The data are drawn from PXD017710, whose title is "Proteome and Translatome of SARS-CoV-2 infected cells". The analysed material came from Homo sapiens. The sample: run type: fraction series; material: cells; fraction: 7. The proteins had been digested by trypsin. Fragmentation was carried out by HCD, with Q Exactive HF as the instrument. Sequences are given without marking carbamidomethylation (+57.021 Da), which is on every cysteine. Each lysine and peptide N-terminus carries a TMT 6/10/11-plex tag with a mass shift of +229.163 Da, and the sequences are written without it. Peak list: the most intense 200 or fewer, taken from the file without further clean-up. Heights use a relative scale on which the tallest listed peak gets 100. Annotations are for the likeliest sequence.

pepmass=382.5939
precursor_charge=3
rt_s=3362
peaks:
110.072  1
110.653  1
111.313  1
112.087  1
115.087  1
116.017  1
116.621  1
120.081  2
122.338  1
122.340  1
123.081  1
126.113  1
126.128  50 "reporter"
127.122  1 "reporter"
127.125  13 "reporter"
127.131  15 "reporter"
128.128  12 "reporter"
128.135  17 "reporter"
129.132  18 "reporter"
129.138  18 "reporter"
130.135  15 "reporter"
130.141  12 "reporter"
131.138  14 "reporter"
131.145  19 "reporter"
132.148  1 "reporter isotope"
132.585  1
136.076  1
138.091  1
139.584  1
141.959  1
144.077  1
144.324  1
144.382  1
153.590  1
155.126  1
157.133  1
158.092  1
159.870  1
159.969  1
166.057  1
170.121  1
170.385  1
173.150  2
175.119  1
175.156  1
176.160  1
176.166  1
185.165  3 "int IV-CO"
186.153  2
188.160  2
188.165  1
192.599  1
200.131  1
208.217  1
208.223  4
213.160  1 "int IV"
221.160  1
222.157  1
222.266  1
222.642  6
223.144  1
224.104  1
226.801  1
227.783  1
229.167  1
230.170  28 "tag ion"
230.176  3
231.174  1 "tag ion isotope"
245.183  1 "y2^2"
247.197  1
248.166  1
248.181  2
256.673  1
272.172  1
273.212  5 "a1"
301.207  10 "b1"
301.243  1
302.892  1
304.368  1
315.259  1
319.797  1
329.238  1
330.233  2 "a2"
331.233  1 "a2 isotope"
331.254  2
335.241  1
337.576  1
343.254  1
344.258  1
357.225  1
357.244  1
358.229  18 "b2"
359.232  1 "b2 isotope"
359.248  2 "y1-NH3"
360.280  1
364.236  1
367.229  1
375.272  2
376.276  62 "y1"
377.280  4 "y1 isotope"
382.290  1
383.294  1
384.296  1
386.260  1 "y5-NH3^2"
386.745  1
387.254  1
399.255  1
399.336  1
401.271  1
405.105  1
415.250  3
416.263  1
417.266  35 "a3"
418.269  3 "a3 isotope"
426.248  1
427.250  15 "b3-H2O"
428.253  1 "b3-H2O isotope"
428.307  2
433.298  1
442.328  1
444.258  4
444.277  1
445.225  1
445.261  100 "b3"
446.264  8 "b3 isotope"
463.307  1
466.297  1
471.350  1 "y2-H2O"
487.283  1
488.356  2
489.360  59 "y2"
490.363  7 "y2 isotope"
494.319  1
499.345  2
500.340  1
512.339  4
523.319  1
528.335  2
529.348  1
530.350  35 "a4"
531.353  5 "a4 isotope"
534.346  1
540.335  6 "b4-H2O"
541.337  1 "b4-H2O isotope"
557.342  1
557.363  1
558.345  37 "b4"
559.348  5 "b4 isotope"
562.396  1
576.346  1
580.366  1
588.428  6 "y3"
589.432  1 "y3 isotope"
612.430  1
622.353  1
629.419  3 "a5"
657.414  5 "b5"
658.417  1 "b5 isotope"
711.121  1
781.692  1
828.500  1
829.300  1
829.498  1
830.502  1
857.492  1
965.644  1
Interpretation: AGSIVLK
Chance of being right: 99%
Modifications: only the fixed ones
Calculated mass: 1144.7585 Da
Intensity explained: 87%
Bonds covered: 6 of 6
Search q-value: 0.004
Taxon: Homo sapiens
Observed mass: 1144.760 Da